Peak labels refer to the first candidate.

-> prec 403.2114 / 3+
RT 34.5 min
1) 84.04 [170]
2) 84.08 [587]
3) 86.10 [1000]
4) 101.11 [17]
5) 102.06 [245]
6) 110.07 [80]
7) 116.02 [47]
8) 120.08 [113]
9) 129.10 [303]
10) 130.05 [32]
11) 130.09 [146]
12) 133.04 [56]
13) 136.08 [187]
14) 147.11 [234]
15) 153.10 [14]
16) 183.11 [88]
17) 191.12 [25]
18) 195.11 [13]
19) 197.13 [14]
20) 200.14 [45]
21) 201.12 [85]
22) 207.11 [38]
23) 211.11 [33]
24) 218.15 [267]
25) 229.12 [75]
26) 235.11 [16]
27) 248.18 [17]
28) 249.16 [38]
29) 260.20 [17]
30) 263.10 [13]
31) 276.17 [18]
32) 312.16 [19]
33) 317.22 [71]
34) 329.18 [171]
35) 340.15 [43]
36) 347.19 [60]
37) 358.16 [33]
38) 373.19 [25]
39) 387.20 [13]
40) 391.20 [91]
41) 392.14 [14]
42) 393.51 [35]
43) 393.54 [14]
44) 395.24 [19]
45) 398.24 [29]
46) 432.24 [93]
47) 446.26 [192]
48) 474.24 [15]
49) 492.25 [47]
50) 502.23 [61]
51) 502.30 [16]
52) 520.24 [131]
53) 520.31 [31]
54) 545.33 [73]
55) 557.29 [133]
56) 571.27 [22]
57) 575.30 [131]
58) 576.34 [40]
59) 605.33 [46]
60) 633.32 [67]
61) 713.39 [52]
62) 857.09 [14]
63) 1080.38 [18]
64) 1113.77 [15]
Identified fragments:
m/z 84.04: immonium E-H2O
m/z 84.08: immonium K-NH3
m/z 86.10: immonium L/I
m/z 101.11: a1
m/z 102.06: immonium E
m/z 120.08: immonium F
m/z 129.10: y1-H2O
m/z 130.09: y1-NH3
m/z 147.11: y1
m/z 200.14: y2-H2O
m/z 201.12: y2-NH3
m/z 211.11: internal EV-H2O
m/z 218.15: y2
m/z 229.12: internal EV
m/z 235.11: internal FD-CO
m/z 248.18: a2
m/z 263.10: internal FD
m/z 276.17: b2
m/z 329.18: y3-H2O
m/z 340.15: internal DEL-H2O
m/z 347.19: y3
m/z 358.16: internal DEL
m/z 373.19: b3-H2O
m/z 391.20: b3
m/z 392.14: internal FDE
m/z 446.26: y4
m/z 492.25: a4
m/z 502.23: b4-H2O
m/z 520.24: b4
m/z 557.29: y5-H2O
m/z 575.30: y5
m/z 605.33: a5
m/z 633.32: b5
Proposed sequence: KFDELEVEAK, probability 0.99
Mass error: -0.7 ppm
Protein match: Hsp90 chaperone protein kinase-targeting subunit (G4LZY4)
Order not shown by the fragments: K1-F2

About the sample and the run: The origin of the sample is Schistosoma mansoni. Sample conditions: material: esophageal fragment; time: adult, 45 days after mouse infection. Enzyme: trypsin.